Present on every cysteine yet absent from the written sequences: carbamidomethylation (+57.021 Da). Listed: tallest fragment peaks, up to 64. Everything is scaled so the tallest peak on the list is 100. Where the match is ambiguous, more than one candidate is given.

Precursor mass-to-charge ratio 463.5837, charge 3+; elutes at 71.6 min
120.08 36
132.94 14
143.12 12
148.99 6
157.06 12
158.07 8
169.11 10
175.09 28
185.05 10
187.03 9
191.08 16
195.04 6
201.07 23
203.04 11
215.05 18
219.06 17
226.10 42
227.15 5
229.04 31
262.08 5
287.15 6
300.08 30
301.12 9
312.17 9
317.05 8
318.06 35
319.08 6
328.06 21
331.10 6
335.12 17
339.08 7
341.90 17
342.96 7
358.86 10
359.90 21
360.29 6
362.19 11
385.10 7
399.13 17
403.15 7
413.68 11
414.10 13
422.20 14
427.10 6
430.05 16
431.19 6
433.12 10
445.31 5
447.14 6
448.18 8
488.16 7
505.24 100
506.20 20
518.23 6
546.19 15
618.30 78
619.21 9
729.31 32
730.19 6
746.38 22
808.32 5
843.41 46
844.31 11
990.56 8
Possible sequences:
1. VDIAFPQLGLCR (confidence 99%)
Modifications: only the fixed ones; Elemental formula: C62H101N17O17S; Theoretical neutral mass: 1387.7282 Da; Mass error: +0.8 ppm; Intensity explained: 59%; Backbone bonds with an ion: 10 of 11; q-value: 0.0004; Neutral mass: 1387.729 Da; Order not fixed by the main ion series: V1-D2
Fragment matches:
| m/z | ion |
|---|---|
| 120.08 | F immonium |
| 157.06 | y1-H2O |
| 175.09 | y1 |
| 187.03 | a2 |
| 215.05 | b2 |
| 300.08 | a3 |
| 317.05 | y2-H2O |
| 318.06 | y2-NH3 |
| 328.06 | b3 |
| 335.12 | y2 |
| 399.13 | b4 |
| 422.20 | y7^2 |
| 448.18 | y3 |
| 488.16 | y4-NH3 |
| 505.24 | y4 |
| 506.20 | y4 M+1 |
| 518.23 | a5 |
| 546.19 | b5 |
| 618.30 | y5 |
| 619.21 | y5 M+1 |
| 729.31 | y6-NH3 |
| 730.19 | y6-NH3 M+1 |
| 746.38 | y6 |
| 843.41 | y7 |
| 844.31 | y7 M+1 |
| 990.56 | y8 |

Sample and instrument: The digestion used trypsin. The fragmentation method was HCD. The fragment scans are low resolution (about ±0.5 m/z).